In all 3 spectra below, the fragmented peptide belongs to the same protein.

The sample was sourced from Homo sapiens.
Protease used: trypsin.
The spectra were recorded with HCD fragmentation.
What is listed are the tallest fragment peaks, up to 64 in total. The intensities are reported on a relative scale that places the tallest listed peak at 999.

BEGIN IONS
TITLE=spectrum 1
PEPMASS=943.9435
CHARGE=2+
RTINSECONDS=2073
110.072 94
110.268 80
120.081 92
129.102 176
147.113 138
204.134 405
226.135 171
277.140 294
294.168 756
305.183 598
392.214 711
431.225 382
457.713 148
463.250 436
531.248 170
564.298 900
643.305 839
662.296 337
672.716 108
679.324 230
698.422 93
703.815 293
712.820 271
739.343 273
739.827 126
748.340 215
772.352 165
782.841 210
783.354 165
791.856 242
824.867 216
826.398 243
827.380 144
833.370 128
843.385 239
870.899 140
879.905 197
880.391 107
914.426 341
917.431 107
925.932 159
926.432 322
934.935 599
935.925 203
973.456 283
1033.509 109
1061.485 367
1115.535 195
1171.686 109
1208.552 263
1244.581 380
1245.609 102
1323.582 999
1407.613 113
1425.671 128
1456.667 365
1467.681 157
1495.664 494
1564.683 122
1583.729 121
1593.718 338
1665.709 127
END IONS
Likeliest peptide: HRHPDEAAFFDTASTGK (confident, 99%)
Peak annotations:
imm. H	110.072
imm. F	120.081
y1-H2O+	129.102
y1+	147.113
y2+	204.134
b2-NH3+	277.140
b2+	294.168
y3+	305.183
y4+	392.214
b3+	431.225
b8++	457.713
y5+	463.250
b9++	531.248
y6+	564.298
b5+	643.305
b11++	662.296
y7+	679.324
b12-H2O++	703.815
b12++	712.820
b13-H2O++	739.343
b13-NH3++	739.827
b13++	748.340
b6+	772.352
b14-H2O++	782.841
b14++	791.856
y8+	826.398
b15-H2O++	833.370
b7+	843.385
b16++	870.899
b8+	914.426
p-H2O++	934.935
y9+	973.456
b9+	1061.485
y11+	1115.535
b10+	1208.552
y12+	1244.581
b11+	1323.582
b12-NH3+	1407.613
y14+	1456.667
a13+	1467.681
b13+	1495.664
b14-H2O+	1564.683
y15+	1593.718

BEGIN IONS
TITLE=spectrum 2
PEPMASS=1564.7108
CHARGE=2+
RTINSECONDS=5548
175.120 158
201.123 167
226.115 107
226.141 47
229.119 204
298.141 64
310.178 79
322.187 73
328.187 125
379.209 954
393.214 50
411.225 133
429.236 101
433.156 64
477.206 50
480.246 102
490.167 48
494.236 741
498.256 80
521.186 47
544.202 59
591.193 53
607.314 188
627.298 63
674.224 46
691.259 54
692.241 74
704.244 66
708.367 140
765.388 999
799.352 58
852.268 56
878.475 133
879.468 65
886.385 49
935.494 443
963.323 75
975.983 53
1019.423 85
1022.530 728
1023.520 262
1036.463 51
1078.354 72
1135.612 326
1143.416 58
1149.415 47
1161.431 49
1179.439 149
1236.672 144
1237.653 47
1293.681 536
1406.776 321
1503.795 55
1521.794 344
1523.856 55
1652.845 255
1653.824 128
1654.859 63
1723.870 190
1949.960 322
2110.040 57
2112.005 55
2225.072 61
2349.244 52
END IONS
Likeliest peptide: EVVTSEDGSDC[+57.0215]PEAMDLGTLSGIGTLDGFR (confident, 99%)
Peak annotations:
y1+	175.120
a2+	201.123
b2+	229.119
PEA internal	298.141
b3-H2O+	310.178
y2+	322.187
b3+	328.187
y3+	379.209
b4-H2O+	411.225
b4+	429.236
TSED internal	433.156
y4-NH3+	477.206
y4+	494.236
b5-H2O+	498.256
y5+	607.314
b6-H2O+	627.298
y6+	708.367
y7+	765.388
b8-H2O+	799.352
y8+	878.475
b9-H2O+	886.385
y9+	935.494
b10+	1019.423
y10+	1022.530
y11+	1135.612
b11-H2O+	1161.431
b11+	1179.439
y12+	1236.672
y13+	1293.681
y14+	1406.776
y15-H2O+	1503.795
y15+	1521.794
y16+	1652.845
y17+	1723.870
y19+	1949.960

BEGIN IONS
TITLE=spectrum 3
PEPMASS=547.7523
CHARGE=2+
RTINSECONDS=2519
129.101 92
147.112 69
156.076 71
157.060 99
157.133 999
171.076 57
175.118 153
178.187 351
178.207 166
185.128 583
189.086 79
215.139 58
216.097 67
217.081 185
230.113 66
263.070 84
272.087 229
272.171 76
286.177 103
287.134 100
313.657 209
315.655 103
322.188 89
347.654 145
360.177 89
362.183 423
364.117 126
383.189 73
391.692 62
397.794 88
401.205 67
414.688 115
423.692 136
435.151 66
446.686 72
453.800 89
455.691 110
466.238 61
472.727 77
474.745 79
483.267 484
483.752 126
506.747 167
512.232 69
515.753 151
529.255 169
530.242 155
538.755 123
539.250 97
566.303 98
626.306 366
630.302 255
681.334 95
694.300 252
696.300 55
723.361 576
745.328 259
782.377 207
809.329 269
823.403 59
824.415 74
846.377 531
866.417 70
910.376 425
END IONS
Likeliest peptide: ALTDM[+15.9949]PQM[+15.9949]R (confident, 99%)
Peak annotations:
a2+	157.133
y1+	175.118
b2+	185.128
b3+	286.177
y5-CH4SO++	315.655
y5++	347.654
TDM[+15.9949] internal	364.117
b4-H2O+	383.189
b4+	401.205
y7-CH4SO++	423.692
y7-H2O++	446.686
y7++	455.691
y4-CH4SO+	483.267
y8++	512.232
p-CH4SO++	515.753
y4-H2O+	529.255
y4-NH3+	530.242
y5-CH4SO+	630.302
y5+	694.300
y6-CH4SO+	745.328
y6+	809.329
y7-CH4SO+	846.377
y7+	910.376

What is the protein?
Fibrinogen alpha chain (FGA, P02671).

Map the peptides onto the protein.
ALTDMPQMR (250-258), EVVTSEDGSDCPEAMDLGTLSGIGTLDGFR (481-510), HRHPDEAAFFDTASTGK (511-527).

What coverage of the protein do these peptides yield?
The sequence coverage is 56 of 866 residues, equal to 6%.